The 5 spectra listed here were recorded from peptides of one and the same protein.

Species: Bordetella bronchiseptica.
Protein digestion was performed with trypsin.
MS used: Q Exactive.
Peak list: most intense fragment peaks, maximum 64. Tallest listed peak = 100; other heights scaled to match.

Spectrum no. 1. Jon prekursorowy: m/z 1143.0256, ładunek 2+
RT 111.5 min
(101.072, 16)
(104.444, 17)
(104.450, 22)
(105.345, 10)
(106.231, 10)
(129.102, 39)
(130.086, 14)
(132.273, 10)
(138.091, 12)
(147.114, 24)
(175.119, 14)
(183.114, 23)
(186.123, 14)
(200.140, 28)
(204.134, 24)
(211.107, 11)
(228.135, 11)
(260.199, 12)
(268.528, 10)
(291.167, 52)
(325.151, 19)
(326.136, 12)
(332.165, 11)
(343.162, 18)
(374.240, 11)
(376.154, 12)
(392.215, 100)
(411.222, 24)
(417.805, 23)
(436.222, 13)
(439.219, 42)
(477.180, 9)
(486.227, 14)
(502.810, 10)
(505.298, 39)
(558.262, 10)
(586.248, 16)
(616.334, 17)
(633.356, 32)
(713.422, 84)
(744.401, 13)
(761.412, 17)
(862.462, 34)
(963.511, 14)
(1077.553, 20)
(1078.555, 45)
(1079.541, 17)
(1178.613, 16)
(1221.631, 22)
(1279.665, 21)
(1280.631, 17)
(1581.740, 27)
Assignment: QVDLM[+15.9949]C[+57.0215]DQTTNTTQQITSGK [very high]
Ions assigned: [(101.072, "a1+"), (129.102, "y1-H2O+"), (130.086, "y1-NH3+"), (147.114, "y1+"), (186.123, "y2-H2O+"), (200.140, "a2+"), (204.134, "y2+"), (211.107, "b2-NH3+"), (228.135, "b2+"), (291.167, "y3+"), (325.151, "b3-H2O+"), (326.136, "b3-NH3+"), (343.162, "b3+"), (376.154, "internal-DLM[+15.9949]"), (392.215, "y4+"), (439.219, "b4-NH3+"), (505.298, "y5+"), (586.248, "b5-NH3+"), (616.334, "y6-NH3+"), (633.356, "y6+"), (761.412, "y7+"), (862.462, "y8+"), (963.511, "y9+"), (1077.553, "y10+"), (1178.613, "y11+"), (1279.665, "y12+")]

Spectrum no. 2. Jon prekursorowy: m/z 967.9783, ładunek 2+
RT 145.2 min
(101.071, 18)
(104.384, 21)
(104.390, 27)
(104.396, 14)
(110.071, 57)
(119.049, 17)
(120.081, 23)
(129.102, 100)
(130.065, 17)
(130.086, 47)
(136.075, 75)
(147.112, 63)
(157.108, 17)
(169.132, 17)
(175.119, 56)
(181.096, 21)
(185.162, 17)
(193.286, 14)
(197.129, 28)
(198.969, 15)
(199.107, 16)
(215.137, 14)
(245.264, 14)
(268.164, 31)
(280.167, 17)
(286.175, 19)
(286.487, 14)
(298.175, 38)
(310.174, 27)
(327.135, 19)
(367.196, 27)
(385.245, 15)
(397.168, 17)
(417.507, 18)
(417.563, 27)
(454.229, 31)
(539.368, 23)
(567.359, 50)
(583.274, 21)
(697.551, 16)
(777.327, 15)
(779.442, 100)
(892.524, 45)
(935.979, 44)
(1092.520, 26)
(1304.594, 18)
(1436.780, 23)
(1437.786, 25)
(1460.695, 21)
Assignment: RVPTLPDLPTM[+15.9949]DESGYK [very high]
Ions assigned: [(129.102, "y1-H2O+"), (130.086, "y1-NH3+"), (136.075, "Imm-Y"), (147.112, "y1+"), (280.167, "internal-VPT-H2O"), (298.175, "internal-VPT"), (310.174, "y2+"), (367.196, "y3+"), (454.229, "y4+"), (539.368, "a5+"), (567.359, "b5+"), (583.274, "y5+"), (779.442, "b7+"), (892.524, "b8+"), (935.979, "precursor-CH4SO++"), (1092.520, "y10-CH4SO+"), (1304.594, "y12-CH4SO+")]

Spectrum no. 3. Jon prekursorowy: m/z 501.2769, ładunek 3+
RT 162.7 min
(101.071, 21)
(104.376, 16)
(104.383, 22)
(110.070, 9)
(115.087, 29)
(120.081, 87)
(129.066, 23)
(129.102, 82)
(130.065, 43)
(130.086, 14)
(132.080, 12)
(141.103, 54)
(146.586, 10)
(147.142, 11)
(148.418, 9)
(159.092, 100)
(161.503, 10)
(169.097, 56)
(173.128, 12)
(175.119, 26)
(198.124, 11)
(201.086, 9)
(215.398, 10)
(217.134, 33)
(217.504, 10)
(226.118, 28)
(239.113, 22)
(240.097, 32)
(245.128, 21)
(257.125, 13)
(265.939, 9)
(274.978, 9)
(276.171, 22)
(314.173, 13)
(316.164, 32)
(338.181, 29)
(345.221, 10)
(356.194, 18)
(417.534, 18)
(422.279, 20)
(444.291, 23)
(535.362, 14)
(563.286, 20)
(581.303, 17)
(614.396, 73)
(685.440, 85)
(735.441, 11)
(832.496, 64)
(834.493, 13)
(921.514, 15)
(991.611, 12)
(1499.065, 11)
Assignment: QQVPQWAELFKK [very high]
Ions assigned: [(101.071, "a1+"), (120.081, "Imm-F"), (129.102, "y1-H2O+"), (130.086, "y1-NH3+"), (159.092, "Imm-W"), (239.113, "b2-H2O+"), (240.097, "b2-NH3+"), (257.125, "b2+"), (314.173, "internal-AEL"), (338.181, "b3-H2O+"), (356.194, "b3+"), (422.279, "y3+"), (535.362, "y4+"), (581.303, "b5+"), (735.441, "y6+"), (921.514, "y7+")]

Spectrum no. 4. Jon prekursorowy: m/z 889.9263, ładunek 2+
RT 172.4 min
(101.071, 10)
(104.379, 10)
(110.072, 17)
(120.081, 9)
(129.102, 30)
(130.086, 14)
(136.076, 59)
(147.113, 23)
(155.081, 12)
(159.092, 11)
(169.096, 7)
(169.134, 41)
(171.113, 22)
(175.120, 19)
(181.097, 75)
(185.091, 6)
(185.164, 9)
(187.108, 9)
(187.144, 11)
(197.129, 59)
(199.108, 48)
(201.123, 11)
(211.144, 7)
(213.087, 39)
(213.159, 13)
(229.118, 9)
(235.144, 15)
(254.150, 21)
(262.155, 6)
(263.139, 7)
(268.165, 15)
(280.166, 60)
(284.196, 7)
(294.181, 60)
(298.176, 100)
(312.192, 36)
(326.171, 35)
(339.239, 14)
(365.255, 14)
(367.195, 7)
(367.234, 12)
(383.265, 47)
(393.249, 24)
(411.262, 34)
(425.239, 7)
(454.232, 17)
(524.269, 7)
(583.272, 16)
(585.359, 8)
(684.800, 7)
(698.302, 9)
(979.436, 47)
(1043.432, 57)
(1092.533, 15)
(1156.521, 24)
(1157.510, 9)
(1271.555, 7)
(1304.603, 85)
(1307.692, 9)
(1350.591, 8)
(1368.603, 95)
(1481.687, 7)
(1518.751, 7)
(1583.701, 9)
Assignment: VPTLPDLPTM[+15.9949]DESGYK [very high]
Ions assigned: [(129.102, "y1-H2O+"), (130.086, "y1-NH3+"), (136.076, "Imm-Y"), (147.113, "y1+"), (169.134, "a2+"), (171.113, "internal-PT-CO"), (181.097, "internal-PT-H2O"), (185.091, "internal-PD-CO"), (197.129, "b2+"), (199.108, "internal-PT"), (201.123, "internal-DL-CO"), (211.144, "internal-LP"), (213.087, "internal-PD"), (229.118, "internal-DL"), (280.166, "b3-H2O+"), (294.181, "internal-PTL-H2O"), (298.176, "b3+"), (312.192, "internal-PTL"), (326.171, "internal-LPD"), (367.195, "y3+"), (383.265, "a4+"), (393.249, "b4-H2O+"), (411.262, "b4+"), (454.232, "y4+"), (524.269, "internal-PTLPD"), (583.272, "y5+"), (684.800, "y12++"), (698.302, "y6+"), (979.436, "y9-CH4SO+"), (1043.432, "y9+"), (1156.521, "y10+"), (1271.555, "y11+"), (1304.603, "y12-CH4SO+"), (1350.591, "y12-H2O+"), (1368.603, "y12+"), (1481.687, "y13+")]

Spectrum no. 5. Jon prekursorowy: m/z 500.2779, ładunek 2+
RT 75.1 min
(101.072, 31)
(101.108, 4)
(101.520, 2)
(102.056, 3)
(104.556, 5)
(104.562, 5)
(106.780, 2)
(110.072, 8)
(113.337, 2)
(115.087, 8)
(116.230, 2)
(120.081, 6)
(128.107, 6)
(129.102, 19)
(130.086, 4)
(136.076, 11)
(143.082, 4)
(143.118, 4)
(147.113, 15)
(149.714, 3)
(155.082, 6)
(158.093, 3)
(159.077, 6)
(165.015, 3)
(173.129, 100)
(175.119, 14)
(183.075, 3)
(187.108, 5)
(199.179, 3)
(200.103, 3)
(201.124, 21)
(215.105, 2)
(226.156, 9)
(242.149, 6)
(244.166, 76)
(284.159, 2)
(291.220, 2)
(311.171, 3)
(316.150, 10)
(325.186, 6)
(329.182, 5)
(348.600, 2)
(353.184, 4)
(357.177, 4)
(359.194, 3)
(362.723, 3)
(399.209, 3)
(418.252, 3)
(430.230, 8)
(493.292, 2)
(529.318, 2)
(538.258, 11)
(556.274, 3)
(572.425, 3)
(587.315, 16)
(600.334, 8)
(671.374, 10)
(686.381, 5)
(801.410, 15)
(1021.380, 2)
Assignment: SLQAGLADPK [very high]
Ions assigned: [(101.072, "Imm-Q"), (101.108, "Imm-K"), (129.102, "y1-H2O+"), (130.086, "y1-NH3+"), (147.113, "y1+"), (173.129, "a2+"), (200.103, "internal-QA"), (201.124, "b2+"), (226.156, "y2-H2O+"), (242.149, "internal-LQ"), (244.166, "y2+"), (311.171, "b3-H2O+"), (329.182, "b3+"), (357.177, "internal-GLAD"), (359.194, "y3+"), (430.230, "y4+"), (600.334, "y6+"), (671.374, "y7+")]
Probable co-eluting peptide: TVDVPVSER, 2+, precursor 501.27. Ions: y1+ 175.119, b3+ 316.150, y5+ 587.315, y6+ 686.381, y7+ 801.410

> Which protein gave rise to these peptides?
Tripartite tricarboxylate transporter family receptor (L490_3794, A0ABR4RB56).

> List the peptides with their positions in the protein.
QVDLMCDQTTNTTQQITSGK (198-217), RVPTLPDLPTMDESGYK (228-244), VPTLPDLPTMDESGYK (229-244), SLQAGLADPK (271-280), QQVPQWAELFKK (308-319).

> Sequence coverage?
Coverage 18% (59/325 residues).